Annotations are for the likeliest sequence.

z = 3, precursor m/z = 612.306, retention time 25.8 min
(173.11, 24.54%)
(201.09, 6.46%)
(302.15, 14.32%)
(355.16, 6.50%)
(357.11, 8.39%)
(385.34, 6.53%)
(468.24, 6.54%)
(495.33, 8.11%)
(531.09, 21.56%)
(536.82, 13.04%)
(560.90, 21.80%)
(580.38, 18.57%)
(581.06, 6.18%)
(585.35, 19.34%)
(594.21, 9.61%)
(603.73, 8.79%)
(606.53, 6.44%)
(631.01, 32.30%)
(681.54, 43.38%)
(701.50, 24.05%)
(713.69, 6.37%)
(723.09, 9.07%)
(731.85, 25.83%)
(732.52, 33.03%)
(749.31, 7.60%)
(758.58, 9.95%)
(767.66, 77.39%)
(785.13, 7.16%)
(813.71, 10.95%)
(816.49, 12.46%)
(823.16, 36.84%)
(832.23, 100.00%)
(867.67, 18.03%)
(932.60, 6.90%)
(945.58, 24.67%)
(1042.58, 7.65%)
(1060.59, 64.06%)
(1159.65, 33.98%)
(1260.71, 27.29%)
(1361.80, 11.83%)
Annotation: y6+ = 701.50 | y7+ = 816.49 | y8+ = 945.58 | y9+ = 1060.59 | y9++ = 531.09 | y10+ = 1159.65 | y10++ = 580.38 | y11+ = 1260.71 | y11++ = 631.01 | y12+ = 1361.80 | y12++ = 681.54 | y13++ = 731.85 | y14++ = 767.66 | y15++ = 832.23 | y16++ = 867.67 | b2+ = 173.11 | b3+ = 302.15 | y9-H2O+ = 1042.58 | y13-H2O++ = 723.09 | y14-H2O++ = 758.58 | y15-H2O++ = 823.16 | b4-H2O+ = 355.16 | prec-H2O+++ = 606.53
Match: TAEATTTVDEDGIRVEK
Conf.: 99%
Modified residues: none | Molecular formula: C75H127N21O32 | Bonds covered: 11 of 16 | Precursor neutral mass: 1833.896 Da

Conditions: Sample conditions: run type: fraction series; organism: Candidatus Nanohaloarchaeum antarcticus with Halorubrum lacusprofundi (enrichment co-culture); material: cells (whole cell protein extract); extract: SDS-PAGE gel slice, in-gel trypsin digest; fraction: gel slice 175-315 kDa. Enzymatic digestion was performed using trypsin. The data come from Orbitrap Fusion Lumos. MS2 resolution: low (0.5 m/z tolerance).